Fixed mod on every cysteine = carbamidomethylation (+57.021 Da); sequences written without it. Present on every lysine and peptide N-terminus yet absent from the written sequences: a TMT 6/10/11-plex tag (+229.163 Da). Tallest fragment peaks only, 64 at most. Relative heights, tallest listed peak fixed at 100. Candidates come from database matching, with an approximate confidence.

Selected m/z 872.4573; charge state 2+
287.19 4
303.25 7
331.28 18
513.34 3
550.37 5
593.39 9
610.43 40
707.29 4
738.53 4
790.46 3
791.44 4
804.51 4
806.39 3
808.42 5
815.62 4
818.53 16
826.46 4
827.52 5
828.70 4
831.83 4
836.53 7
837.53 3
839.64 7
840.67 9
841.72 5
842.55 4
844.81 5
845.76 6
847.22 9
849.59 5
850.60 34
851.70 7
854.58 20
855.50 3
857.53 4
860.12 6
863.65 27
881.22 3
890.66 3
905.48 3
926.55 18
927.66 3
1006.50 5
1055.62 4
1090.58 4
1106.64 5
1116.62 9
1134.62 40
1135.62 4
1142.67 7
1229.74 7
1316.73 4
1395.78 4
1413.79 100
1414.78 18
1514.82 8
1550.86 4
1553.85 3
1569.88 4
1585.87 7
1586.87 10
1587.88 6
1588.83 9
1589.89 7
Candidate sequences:
- TPSSSESTQPPGLAR 99%
PTMs: only the fixed ones
Calculated mass: 1742.9002 Da
Intensity explained: 60%
Backbone bonds with an ion: 11 of 14
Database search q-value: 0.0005
Protein match: TBC1 domain family member 2A (Tbc1d2, B1AVH7)
Organism: Mus musculus
Neutral mass: 1742.900 Da
Order not fixed by the main ion series: P11-A14
Peak labels: 303.25 = a1, 331.28 = b1, 513.34 = y5, 593.39 = y6-NH3, 610.43 = y6, 738.53 = y7, 790.46 = a6, 818.53 = b6, 839.64 = y8, 863.65 = parent-H2O++, 905.48 = b7, 926.55 = y9, 927.66 = y9 M+1, 1006.50 = b8, 1055.62 = y10, 1106.64 = a9, 1116.62 = b9-H2O, 1134.62 = b9, 1135.62 = b9 M+1, 1142.67 = y11, 1229.74 = y12, 1316.73 = y13, 1395.78 = y14-H2O, 1413.79 = y14, 1414.78 = y14 M+1, 1569.88 = b14

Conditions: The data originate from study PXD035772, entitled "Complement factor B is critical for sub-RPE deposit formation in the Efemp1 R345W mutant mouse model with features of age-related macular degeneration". Material from Mus musculus was analysed. enzyme=trypsin. Setup: Orbitrap Fusion Lumos, CID. MS2 resolution: low (0.5 m/z tolerance).